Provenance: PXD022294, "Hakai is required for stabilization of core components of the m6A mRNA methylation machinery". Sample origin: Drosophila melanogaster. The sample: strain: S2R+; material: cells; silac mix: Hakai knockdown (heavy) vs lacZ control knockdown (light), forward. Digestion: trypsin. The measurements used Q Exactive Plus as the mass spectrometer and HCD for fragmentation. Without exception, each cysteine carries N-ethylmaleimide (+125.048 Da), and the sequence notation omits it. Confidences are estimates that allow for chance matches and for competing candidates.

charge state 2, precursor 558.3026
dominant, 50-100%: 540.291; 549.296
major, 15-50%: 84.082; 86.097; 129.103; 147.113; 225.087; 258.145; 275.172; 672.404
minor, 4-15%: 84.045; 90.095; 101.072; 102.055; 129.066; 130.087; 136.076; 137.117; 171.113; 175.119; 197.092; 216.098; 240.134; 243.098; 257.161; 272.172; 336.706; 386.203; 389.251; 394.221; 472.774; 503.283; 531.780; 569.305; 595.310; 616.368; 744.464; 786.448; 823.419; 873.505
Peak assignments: y1 +K 147.113, y2 +Q 275.172, y4 +VE 503.283, y5 +L 616.368, y6 +K 744.464, y7 +E 873.505, y8^2 +A 472.774, b2 +(+42.01)-EA 243.098, y1-H2O 129.103, y1-NH3 130.087, y2-H2O 257.161, y2-NH3 258.145, y3-H2O 386.203, b2-H2O 225.087, b5-H2O 595.310, b7-H2O 823.419, precursor-H2O^2 549.296, immonium E-H2O 84.045, immonium K-NH3 84.082, immonium L/I 86.097, immonium Q 101.072, immonium E 102.055
Peptide call: (+42.01)-EAEKLVEQK
Confidence in the match: 85%
PTMs: acetylation on the N-terminus | Molecular formula: C48H82N12O18 | Share of listed intensity explained: 60% | Bond coverage: 7 of 8 | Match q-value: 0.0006 | Protein: T-complex protein 1 subunit beta (CCT2, Q9W392) | Species: Drosophila melanogaster | Neutral mass: 1114.591 Da